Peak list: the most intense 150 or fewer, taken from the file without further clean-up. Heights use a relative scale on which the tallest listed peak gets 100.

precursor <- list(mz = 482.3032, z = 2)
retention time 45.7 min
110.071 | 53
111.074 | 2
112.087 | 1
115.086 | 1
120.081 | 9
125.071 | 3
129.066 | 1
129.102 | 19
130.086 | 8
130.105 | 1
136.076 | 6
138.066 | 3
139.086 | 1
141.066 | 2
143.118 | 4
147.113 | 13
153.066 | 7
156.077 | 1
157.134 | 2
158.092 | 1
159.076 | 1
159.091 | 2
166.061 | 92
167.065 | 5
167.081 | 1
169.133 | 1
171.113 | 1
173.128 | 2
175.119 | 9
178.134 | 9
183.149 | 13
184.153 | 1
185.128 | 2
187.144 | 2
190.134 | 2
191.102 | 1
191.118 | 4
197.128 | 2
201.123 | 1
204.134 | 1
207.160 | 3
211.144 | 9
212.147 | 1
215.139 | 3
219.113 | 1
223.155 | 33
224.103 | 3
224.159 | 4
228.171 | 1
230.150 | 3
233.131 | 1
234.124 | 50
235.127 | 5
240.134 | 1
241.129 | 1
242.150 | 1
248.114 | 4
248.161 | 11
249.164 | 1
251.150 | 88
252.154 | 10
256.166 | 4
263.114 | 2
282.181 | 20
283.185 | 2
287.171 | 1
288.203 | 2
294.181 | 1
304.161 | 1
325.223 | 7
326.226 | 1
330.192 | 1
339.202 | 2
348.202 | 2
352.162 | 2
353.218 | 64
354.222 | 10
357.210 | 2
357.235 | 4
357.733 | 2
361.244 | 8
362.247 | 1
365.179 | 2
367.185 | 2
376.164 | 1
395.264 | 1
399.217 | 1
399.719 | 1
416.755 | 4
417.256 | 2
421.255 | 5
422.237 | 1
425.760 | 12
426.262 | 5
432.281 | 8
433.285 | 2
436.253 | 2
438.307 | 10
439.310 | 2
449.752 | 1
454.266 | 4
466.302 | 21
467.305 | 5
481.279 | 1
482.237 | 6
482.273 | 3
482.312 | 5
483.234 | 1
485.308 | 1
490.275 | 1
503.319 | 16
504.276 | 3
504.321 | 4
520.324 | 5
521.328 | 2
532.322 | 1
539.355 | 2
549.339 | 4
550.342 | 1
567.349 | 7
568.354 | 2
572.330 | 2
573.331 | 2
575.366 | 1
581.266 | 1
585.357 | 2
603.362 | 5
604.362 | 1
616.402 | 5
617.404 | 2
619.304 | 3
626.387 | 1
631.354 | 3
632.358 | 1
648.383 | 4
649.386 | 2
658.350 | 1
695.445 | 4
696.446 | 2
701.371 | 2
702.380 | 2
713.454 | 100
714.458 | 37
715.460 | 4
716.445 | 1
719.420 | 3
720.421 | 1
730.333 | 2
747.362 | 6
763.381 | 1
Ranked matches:
1. IHPIAAITK - 99%
Modified residues: none | Elemental formula: C45H78N12O11 | Monoisotopic mass: 962.5913 Da | Share of listed intensity explained: 64% | Backbone bonds with an ion: 8 of 8 | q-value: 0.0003 | Precursor neutral mass: 962.592 Da
Identified fragments:
- 147.113: y1
- 248.161: y2
- 361.244: y3
- 432.281: y4
- 503.319: y5
- 616.402: y6
- 713.454: y7
- 357.235: y7(2+)
- 425.760: y8(2+)
- 251.150: b2
- 348.202: b3
- 532.322: b5
- 603.362: b6
- 716.445: b7
- 129.102: y1-H2O
- 130.086: y1-NH3
- 230.150: y2-H2O
- 485.308: y5-H2O
- 695.445: y7-H2O
- 416.755: y8-H2O(2+)
- 330.192: b3-H2O
- 223.155: a2
- 575.366: a6
- 157.134: internal IA-CO
- 183.149: internal PI-CO
- 185.128: internal IA
- 187.144: internal IT-CO
- 197.128: internal IT-H2O
- 211.144: internal PI
- 215.139: internal IT
- 256.166: internal IAA
- 282.181: internal PIA
- 353.218: internal PIAA
- 357.210: internal AAIT
- 466.302: internal PIAAI
- 567.349: internal PIAAIT
- 110.071: immonium H
- 111.074: immonium H iso1
- 130.105: y1-H2O iso1
- 184.153: internal PI-CO iso1
- 212.147: internal PI iso1
- 224.159: a2 iso1
- 249.164: y2 iso1
- 252.154: b2 iso1
- 283.185: internal PIA iso1
- 354.222: internal PIAA iso1
- 362.247: y3 iso1
- 417.256: y8-H2O(2+) iso1
- 426.262: y8(2+) iso1
- 433.285: y4 iso1
- 467.305: internal PIAAI iso1
- 504.321: y5 iso1
- 568.354: internal PIAAIT iso1
- 604.362: b6 iso1
- 617.404: y6 iso1
- 696.446: y7-H2O iso1
- 714.458: y7 iso1
- 715.460: y7 iso2

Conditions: The proteins underwent trypsin digestion. These are HCD spectra acquired on Orbitrap Exploris 480.